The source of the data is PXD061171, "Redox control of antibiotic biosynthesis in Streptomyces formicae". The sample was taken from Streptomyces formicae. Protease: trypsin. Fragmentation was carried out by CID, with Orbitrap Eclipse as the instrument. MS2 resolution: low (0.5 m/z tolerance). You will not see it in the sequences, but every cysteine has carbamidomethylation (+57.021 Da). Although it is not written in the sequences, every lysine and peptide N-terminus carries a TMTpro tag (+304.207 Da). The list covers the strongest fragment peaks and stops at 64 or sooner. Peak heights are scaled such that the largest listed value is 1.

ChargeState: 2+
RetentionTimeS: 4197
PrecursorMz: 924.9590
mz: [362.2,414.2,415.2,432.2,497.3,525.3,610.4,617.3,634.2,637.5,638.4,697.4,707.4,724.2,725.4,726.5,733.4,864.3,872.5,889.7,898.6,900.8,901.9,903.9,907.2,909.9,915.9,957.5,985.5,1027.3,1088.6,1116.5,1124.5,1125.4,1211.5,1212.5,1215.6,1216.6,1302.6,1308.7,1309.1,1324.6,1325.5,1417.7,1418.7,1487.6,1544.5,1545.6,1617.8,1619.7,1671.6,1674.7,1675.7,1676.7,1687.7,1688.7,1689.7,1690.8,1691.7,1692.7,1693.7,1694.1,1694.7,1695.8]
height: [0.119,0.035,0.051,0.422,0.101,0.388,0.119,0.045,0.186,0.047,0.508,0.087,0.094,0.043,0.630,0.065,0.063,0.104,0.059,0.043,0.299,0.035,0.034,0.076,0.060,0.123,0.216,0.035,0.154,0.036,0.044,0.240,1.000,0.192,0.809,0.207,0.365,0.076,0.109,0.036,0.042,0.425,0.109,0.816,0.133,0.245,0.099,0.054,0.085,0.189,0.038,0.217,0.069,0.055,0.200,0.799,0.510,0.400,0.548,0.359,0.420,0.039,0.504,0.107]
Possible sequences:
- GYLSPYMVSDQER - 99%
PTMs: only the fixed ones
Calculated monoisotopic mass: 1847.9048 Da
Explained intensity: 62%
Bond coverage: 11 of 12
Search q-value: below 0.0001
Fragment ions:
- y9, 1124.5
- b10, 1417.7
- y10, 1211.5
- b4, 725.4
- b3, 638.4
- y11, 1324.6
- y3, 432.2
- b2, 525.3
- b8, 1215.6
- y12, 1487.6
- b7, 1116.5
- b12, 1674.7
- prec-H2O^2, 915.9
- y10 M+1, 1212.5
- y9 M+1, 1125.4
- y5, 634.2
- b6, 985.5
- b10 M+1, 1418.7
- a3, 610.4
- b1, 362.2
- b9, 1302.6
- y11 M+1, 1325.5
- y7, 864.3
- a2, 497.3
- b4-H2O, 707.4
- a4, 697.4
- b8 M+1, 1216.6
- b12 M+1, 1675.7
- b4 M+1, 726.5
- y6, 733.4
- y3-NH3, 415.2
- y5-NH3, 617.3
- a7, 1088.6
- y8, 1027.3
- y3-H2O, 414.2
- a6, 957.5